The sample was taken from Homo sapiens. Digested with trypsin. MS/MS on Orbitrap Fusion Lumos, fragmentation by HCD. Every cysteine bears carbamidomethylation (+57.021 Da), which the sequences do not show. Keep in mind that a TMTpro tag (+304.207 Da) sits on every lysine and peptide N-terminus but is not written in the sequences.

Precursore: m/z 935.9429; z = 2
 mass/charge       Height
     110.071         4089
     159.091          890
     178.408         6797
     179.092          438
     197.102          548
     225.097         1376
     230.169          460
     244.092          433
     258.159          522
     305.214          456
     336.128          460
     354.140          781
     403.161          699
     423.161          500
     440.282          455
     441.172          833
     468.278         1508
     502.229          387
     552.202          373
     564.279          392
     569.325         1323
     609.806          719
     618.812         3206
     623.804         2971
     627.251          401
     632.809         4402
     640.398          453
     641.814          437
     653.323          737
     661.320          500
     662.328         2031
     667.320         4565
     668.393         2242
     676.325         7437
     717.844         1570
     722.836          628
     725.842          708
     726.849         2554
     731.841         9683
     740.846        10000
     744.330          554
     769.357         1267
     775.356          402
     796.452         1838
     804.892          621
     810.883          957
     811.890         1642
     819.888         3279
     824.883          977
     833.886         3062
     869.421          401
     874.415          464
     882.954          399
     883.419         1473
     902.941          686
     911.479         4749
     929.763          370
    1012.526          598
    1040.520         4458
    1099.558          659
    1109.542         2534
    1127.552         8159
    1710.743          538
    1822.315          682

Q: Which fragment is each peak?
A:
740.846  b10^2
731.841  b10-H2O^2
1127.552  b7
676.325  b9^2
911.479  b5
667.320  b9-H2O^2
1040.520  b6
632.809  b8^2
110.071  immonium H
833.886  b11^2
623.804  b8-H2O^2
1109.542  b7-H2O
668.393  b3
796.452  b4
468.278  b1
883.419  b12^2
225.097  int(SH)
569.325  b2
824.883  b11-H2O^2
159.091  immonium W
441.172  int(ESHS)
354.140  int(ESH)
403.161  int(SEW)
1099.558  a7
1012.526  a6
744.330  y6
197.102  int(SH-CO)
874.415  b12-H2O^2
336.128  int(ESH-H2O)
305.214  intact tag
440.282  a1
640.398  a3
244.092  int(QD)
502.229  y4-H2O

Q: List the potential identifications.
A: YTVQDESHSEWVS
Confidence in the match: very strong
Other candidates: none